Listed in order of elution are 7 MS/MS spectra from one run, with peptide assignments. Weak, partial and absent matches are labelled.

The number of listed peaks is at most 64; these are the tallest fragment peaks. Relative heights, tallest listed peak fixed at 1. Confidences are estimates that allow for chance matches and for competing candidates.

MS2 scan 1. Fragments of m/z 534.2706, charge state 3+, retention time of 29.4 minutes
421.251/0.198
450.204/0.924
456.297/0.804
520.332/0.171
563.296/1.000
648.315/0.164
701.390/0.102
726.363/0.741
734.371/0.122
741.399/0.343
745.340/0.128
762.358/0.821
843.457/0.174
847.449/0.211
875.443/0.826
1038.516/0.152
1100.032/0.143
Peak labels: y5 (563.30) | y6 (726.36) | b6 (648.32) | b7 (762.36) | b8 (875.44) | b9 (1038.52) | b7-NH3 (745.34) | a8 (847.45)
Possible sequences:
1. AVHPNENLYISGMR | probable
Order not shown by the fragments: A1-E6, I10-R14

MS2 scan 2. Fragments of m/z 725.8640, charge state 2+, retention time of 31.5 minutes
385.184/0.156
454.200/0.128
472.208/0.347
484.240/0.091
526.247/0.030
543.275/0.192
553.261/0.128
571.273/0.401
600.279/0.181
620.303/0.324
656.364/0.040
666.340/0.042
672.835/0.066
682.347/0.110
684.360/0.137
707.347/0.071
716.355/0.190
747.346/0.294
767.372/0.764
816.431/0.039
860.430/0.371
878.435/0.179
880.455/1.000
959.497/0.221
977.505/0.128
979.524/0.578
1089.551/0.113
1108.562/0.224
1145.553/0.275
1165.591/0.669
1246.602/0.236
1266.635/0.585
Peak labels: -
Possible sequences: none found

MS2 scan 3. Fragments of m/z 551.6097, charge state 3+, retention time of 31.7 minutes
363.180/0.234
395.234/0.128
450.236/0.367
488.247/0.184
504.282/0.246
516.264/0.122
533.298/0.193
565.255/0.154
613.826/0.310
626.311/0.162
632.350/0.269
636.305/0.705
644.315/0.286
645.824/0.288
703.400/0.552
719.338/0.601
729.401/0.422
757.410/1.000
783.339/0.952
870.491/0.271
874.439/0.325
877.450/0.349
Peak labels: -
Possible sequences: no peptide assigned

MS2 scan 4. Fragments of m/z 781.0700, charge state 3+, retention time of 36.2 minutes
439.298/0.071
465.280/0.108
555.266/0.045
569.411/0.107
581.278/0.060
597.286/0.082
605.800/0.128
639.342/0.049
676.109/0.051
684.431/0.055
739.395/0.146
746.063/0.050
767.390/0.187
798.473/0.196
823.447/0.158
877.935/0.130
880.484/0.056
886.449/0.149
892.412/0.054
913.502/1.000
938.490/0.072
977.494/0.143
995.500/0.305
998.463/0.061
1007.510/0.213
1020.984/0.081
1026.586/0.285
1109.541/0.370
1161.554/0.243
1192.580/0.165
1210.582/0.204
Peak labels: -
Possible sequences: no confident match

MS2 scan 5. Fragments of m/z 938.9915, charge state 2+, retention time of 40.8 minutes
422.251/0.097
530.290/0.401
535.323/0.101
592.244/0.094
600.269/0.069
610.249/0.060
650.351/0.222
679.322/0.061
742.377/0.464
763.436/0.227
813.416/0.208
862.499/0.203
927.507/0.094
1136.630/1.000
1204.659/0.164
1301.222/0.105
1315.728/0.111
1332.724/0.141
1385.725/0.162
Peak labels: y4 (535.32) | y5 (650.35) | y6 (763.44) | y7 (862.50) | y10 (1204.66) | y11 (1332.72)
Possible sequences:
1. VTNTEQNDIVIDLFQK | probable
Order not shown by the fragments: V1-E5, N7-I9, L13-K16

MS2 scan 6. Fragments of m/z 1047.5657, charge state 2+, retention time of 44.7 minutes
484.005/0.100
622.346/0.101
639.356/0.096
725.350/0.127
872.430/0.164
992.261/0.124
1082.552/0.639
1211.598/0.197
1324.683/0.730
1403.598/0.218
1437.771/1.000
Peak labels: y6 (725.35) | y9 (1082.55) | y10 (1211.60) | y11 (1324.68) | y12 (1437.77)
Possible sequences:
1. TLGTNAVLLEPIFSFSEQK | probable
Order not shown by the fragments: T1-V7, P11-F13, S14-K19

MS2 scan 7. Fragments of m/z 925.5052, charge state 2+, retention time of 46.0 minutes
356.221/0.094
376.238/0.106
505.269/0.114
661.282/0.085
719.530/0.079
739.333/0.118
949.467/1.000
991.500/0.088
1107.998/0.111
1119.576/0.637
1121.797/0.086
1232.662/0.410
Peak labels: y7 (739.33) | y9 (949.47) | y11 (1119.58) | y12 (1232.66) | b4 (505.27) | int LEL (356.22)
Possible sequences:
1. YVLELLGLPLGDDYAAK | probable
Order not shown by the fragments: Y1-E4, G7-L8, P9-L10, G11-K17

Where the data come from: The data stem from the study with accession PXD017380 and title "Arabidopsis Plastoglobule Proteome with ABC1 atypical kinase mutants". The sample was obtained from Arabidopsis thaliana. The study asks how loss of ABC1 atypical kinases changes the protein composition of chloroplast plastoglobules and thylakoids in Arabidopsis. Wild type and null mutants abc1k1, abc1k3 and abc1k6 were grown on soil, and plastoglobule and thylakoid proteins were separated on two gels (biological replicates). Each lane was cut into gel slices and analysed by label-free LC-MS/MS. Sample conditions: strain: Col-0; time: 2.5 weeks growth; medium: soil, 16 hour photoperiod. Proteins were cut into peptides with trypsin. Acquisition instrument: Q Exactive.